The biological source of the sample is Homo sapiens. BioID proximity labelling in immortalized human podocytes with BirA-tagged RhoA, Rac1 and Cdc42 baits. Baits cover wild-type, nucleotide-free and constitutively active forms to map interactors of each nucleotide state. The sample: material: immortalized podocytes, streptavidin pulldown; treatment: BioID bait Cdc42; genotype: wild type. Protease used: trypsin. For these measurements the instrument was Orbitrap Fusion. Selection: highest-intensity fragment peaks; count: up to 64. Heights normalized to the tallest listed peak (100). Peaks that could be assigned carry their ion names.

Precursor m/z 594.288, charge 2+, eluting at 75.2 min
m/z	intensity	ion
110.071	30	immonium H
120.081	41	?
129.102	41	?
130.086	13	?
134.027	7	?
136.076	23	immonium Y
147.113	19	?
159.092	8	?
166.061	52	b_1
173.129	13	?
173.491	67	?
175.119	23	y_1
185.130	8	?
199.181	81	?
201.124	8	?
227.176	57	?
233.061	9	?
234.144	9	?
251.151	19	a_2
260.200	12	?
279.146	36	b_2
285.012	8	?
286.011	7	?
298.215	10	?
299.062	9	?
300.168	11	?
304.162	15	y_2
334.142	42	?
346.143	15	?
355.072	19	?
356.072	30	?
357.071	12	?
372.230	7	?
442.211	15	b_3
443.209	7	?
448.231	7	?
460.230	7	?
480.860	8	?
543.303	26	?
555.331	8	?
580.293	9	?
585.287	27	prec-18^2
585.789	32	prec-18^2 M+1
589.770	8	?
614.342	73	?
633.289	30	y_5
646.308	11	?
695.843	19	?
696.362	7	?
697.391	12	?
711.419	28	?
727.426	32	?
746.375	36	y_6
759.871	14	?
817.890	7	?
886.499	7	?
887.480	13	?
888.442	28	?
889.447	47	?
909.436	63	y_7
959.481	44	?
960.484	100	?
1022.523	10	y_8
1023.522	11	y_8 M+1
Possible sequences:
* (+27.99)-HLYLAEEER | 80%
Observed mass: 1186.561 Da